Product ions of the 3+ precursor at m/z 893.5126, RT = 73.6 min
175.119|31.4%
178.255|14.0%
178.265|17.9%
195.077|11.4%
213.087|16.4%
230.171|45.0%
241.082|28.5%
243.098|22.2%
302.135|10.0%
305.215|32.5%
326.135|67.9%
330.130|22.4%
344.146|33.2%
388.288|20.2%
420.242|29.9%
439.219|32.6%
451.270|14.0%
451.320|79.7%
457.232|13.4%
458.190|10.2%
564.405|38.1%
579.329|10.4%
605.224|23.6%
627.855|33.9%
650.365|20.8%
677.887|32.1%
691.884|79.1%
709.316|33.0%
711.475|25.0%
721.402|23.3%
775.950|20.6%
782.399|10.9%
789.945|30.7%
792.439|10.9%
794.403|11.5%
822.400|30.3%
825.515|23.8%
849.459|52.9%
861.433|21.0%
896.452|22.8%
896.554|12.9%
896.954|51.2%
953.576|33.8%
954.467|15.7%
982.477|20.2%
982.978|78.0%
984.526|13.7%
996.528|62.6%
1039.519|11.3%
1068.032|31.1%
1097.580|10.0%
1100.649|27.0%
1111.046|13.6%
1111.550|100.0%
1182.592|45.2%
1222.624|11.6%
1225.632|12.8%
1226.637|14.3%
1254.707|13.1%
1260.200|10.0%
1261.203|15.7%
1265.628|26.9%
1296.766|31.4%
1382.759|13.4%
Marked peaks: [(451.320, "y(1) +K[TMTpro]"), (564.405, "y(2) +I"), (711.475, "y(3) +F"), (825.515, "y(4) +N"), (896.554, "y(5) +A"), (953.576, "y(6) +G"), (1100.649, "y(7) +F"), (1296.766, "y(9) +PV"), (420.242, "b(1) +[TMTpro]-D"), (709.316, "b(3) +C[Carbamidomethyl]E"), (822.400, "b(4) +I"), (1254.707, "b(5) +K[TMTpro]"), (627.855, "b(5)(2+)"), (1382.759, "b(6) +Q"), (691.884, "b(6)(2+)"), (789.945, "b(8)(2+) +PV"), (984.526, "b(12)(2+)"), (794.403, "a(4)"), (305.215, "whole tag")]
Proposed peptide: [TMTpro]-DC[Carbamidomethyl]EIK[TMTpro]QPVFGANFIK[TMTpro]
Confidence in the match: very strong, 99%
Modifications: a TMTpro tag on the N-terminus, carbamidomethylation on C2, a TMTpro tag on K5 and a TMTpro tag on K15
Formula: C104[13C]21H199N23[15N]6O32S
Mass error: +2.9 ppm
Share of listed intensity explained: 33%
Bond coverage: 12 of 14
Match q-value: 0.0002
Order not fixed by the main ion series: C2-E3, P7-V8

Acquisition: The origin of the sample is Mus musculus. Sample details: material: heart. Proteins were subjected to digestion with trypsin. Fragment spectra were generated by HCD and measured on Orbitrap Fusion Lumos.